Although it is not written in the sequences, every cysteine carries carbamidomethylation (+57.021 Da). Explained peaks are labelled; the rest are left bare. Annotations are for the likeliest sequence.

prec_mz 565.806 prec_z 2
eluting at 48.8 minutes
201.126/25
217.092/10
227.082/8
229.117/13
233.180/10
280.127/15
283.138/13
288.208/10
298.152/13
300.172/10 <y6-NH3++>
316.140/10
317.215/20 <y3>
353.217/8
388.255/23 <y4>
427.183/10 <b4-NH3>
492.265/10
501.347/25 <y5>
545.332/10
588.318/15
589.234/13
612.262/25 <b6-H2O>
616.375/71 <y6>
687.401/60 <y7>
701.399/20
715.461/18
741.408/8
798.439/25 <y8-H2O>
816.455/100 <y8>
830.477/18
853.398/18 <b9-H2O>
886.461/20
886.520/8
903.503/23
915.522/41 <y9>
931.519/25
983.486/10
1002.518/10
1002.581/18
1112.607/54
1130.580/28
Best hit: QSVEADIAGLK - almost certain
Elemental formula: C48H83N13O18 | Calculated mass: 1129.5979 Da | Intensity explained: 49% | Bond coverage: 7 of 10 | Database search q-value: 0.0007 | Observed mass: 1129.597 Da | Order not fixed by the main ion series: Q1-S2, G9-K11

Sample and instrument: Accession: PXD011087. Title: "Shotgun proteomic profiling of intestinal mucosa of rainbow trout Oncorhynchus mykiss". The sample comes from Oncorhynchus mykiss. Proteins were digested with trypsin. Instrument used: TripleTOF 5600.